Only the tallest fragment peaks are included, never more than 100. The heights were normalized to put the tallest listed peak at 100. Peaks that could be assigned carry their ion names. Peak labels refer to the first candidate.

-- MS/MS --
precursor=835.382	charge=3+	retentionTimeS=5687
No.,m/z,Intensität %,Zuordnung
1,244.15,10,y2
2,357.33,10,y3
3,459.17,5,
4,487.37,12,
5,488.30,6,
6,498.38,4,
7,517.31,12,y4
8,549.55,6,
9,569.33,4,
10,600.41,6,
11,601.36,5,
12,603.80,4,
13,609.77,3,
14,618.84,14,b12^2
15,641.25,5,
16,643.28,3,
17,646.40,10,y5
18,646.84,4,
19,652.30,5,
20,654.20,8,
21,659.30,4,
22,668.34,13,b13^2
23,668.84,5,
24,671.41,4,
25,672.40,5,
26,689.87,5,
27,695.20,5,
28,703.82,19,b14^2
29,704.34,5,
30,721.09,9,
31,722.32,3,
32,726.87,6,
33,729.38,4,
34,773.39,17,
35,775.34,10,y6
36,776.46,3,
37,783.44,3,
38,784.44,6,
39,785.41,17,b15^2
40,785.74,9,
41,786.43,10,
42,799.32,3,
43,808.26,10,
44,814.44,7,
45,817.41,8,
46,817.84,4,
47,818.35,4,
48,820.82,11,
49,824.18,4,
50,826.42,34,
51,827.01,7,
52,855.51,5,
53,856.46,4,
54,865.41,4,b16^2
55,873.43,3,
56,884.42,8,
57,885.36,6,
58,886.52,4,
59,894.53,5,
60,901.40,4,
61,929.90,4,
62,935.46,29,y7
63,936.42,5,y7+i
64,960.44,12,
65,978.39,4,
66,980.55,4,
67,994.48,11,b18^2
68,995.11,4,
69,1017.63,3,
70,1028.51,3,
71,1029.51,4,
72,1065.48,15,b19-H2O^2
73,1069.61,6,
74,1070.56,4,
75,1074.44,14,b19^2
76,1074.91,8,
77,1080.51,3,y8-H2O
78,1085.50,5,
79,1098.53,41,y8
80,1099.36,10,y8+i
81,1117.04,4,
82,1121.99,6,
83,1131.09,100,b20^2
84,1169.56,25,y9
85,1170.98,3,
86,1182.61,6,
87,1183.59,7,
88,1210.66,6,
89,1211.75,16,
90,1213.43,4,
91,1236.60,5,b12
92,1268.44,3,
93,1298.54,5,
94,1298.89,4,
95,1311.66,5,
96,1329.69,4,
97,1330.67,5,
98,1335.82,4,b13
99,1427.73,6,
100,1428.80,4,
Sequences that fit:
1. VAGDHLQSIDEAVAYC[+57.0215]EEC[+57.0215]LPK | high
Modifications: carbamidomethylation on C16 and carbamidomethylation on C19
Formula: C106H166N28O38S2
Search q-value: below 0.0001
From protein: ATP-grasp domain-containing protein (AB1Y20_020128, A0AB34JWF2)
Protein positions: 172-193
Species: Prymnesium parvum

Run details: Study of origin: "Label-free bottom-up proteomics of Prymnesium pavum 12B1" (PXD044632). Sampled organism(s): Prymnesium parvum. Sample details: strain: 12B1; material: lyophilized cell pellet; extract: tryptic peptides (urea/SDS lysate). Proteins were digested with trypsin. Measured on Orbitrap Fusion (CID). Fragments were measured at unit resolution, so match them within 0.5 m/z.